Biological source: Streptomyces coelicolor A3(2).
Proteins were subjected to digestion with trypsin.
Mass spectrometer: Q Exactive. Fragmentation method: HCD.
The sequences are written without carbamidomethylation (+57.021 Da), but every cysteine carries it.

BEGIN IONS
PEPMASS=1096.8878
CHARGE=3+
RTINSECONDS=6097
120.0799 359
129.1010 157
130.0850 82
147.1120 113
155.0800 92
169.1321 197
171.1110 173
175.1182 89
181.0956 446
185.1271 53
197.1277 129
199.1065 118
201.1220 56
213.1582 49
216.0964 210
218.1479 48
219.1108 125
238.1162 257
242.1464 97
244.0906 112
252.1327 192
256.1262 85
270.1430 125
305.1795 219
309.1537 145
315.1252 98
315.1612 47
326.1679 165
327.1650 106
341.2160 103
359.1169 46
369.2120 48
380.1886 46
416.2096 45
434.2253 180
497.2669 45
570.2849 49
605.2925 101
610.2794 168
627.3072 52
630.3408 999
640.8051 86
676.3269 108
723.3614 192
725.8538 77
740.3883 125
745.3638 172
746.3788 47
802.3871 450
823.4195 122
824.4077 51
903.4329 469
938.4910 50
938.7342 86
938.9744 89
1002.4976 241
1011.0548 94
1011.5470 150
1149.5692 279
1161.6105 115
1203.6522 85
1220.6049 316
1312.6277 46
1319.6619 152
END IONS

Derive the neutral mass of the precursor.
Applying (m/z − 1.00728) × 3 yields 3287.642 Da.

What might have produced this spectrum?
* IAANEAGITLDDQLFAGPTAVAFVTGDPVESAK - 0.99

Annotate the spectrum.
imm(F) 120.0799; y1-18 129.1010; y1-17 130.0850; y1 147.1120; int GP 155.0800; int PV-28 169.1321; int GI 171.1110; int PT-18 181.0956; b2 185.1271; int PV 197.1277; int PT 199.1065; y2-17 201.1220; int NE-28 216.0964; y2 218.1479; int FA 219.1108; int GPT-18 238.1162; int QL 242.1464; int NE 244.0906; int PTA-18 252.1327; int GPT 256.1262; int PTA 270.1430; y3 305.1795; int ANE 315.1252; int PVE 326.1679; int AGPT 327.1650; int DDQ 359.1169; int PTAV 369.2120; y4-18 416.2096; y4 434.2253; b6 570.2849; b7-17 610.2794; b7 627.3072; y6 630.3408; b8-17 723.3614; b8 740.3883; y7 745.3638; y15^2+ 746.3788; y8 802.3871; y17^2+ 823.4195; b9-17 824.4077; y9 903.4329; y10 1002.4976; y11 1149.5692; y12 1220.6049; b13 1312.6277; y13 1319.6619